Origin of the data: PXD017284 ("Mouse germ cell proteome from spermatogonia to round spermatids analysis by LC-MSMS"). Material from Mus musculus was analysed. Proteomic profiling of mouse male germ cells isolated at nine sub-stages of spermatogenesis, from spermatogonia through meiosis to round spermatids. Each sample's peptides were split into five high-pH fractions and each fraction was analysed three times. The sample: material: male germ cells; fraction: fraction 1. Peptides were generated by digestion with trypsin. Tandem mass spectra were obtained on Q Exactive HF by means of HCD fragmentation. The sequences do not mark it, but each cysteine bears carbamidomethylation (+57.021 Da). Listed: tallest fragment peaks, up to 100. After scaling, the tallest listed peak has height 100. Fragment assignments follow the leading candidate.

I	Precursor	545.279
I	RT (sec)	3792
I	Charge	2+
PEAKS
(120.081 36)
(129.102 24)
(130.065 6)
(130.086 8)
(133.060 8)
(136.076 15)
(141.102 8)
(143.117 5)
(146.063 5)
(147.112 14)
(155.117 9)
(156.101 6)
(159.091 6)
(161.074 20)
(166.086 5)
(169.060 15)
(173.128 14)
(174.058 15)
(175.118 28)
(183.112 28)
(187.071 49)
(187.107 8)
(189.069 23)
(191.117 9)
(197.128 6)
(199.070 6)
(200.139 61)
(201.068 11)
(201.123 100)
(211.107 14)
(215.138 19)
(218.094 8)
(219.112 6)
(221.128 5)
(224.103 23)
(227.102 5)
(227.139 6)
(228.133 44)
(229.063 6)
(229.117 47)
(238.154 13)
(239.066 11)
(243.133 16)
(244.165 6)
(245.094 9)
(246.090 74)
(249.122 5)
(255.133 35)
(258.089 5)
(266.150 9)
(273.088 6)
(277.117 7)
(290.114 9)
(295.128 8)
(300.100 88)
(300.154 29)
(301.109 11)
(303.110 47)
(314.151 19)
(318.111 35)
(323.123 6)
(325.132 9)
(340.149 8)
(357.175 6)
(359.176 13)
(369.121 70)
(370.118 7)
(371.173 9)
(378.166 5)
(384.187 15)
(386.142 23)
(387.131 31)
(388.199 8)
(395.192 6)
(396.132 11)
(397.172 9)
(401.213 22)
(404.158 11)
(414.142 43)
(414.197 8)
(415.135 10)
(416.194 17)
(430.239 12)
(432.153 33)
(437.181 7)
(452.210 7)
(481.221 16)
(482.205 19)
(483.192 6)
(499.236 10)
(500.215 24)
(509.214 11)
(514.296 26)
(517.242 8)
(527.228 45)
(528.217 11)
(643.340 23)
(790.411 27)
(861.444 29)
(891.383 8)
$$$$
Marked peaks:
| m/z | ion |
|---|---|
| 175.118 | y(1) |
| 401.213 | y(3) |
| 514.296 | y(4) |
| 643.340 | y(5) |
| 790.411 | y(6) |
| 861.444 | y(7) |
| 229.117 | b(2) |
| 300.154 | b(3) |
| 384.187 | y(3)-NH3 |
| 211.107 | b(2)-H2O |
| 201.123 | a(2) |
| 120.081 | immonium F |
Best hit: DLAFEIPER [high, 99%]
Modifications: none; Theoretical neutral mass: 1088.5502 Da; Intensity explained: 21%; Source protein: KAT8 regulatory NSL complex subunit 3 (Kansl3, A2RSY1); Residues: 501-509; Residues whose order the peaks leave open: D1-L2, P7-E8